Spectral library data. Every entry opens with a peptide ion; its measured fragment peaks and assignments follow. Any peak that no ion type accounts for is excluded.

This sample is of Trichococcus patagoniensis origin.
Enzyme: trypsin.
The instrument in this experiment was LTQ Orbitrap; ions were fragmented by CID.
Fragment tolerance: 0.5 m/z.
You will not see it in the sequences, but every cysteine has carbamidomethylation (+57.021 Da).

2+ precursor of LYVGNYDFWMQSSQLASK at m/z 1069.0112
305.1 ... 57 "y3"
530.0 ... 133 "b5-NH3"
692.1 ... 52 "b6-H2O"
692.9 ... 150 "b6-NH3"
720.1 ... 352 "y7"
831.3 ... 57 "y8-NH3"
848.2 ... 570 "y8"
881.3 ... 148 "y15^2"
930.9 ... 862 "y16^2"
954.3 ... 82 "b8-H2O"
972.2 ... 252 "b8"
979.3 ... 999 "y9"
1012.3 ... 106 "y17^2"
1141.3 ... 138 "b9-NH3"
1165.3 ... 630 "y10"
1272.3 ... 72 "b10-NH3"
1312.3 ... 439 "y11"
1417.3 ... 257 "b11"
1427.4 ... 864 "y12"
1486.3 ... 59 "b12-H2O"
1504.4 ... 181 "b12"
1590.5 ... 243 "y13"
1701.6 ... 130 "b14-H2O"
1704.5 ... 96 "y14"
1719.5 ... 135 "b14"
1761.4 ... 288 "y15"
1814.7 ... 63 "b15-H2O"
1885.5 ... 188 "b16-H2O"
1903.5 ... 473 "b16"
1990.8 ... 54 "b17"
Certainty: 99%

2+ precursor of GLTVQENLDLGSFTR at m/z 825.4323
510.3 ... 600 "y4"
567.3 ... 776 "y5"
628.1 ... 180 "b6"
680.4 ... 289 "y6"
740.3 ... 721 "y13^2"
837.3 ... 268 "b8-H2O"
855.5 ... 191 "b8"
908.3 ... 335 "y8"
1022.7 ... 255 "y9"
1122.7 ... 240 "b11-H2O"
1279.6 ... 999 "y11"
Certainty: 99%

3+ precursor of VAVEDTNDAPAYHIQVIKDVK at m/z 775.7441
246.2 ... 63 "y2"
706.1 ... 206 "y12^2"
713.4 ... 131 "y19-H2O^3 or y19-NH3^3"
719.3 ... 787 "y19^3"
729.2 ... 89 "b7"
730.3 ... 52 "b7+i"
741.2 ... 150 "y13^2"
799.4 ... 137 "y14^2"
844.3 ... 35 "b8"
856.3 ... 455 "y15^2"
906.9 ... 299 "y16^2"
942.6 ... 38 "y8"
955.4 ... 157 "y17-H2O^2 or y17-NH3^2"
964.2 ... 999 "y17^2"
1028.4 ... 206 "y18^2"
1040.7 ... 515 "b19^2"
1078.2 ... 354 "y19^2"
1090.3 ... 45 "b20^2"
1114.0 ... 124 "y20^2"
Certainty: 98%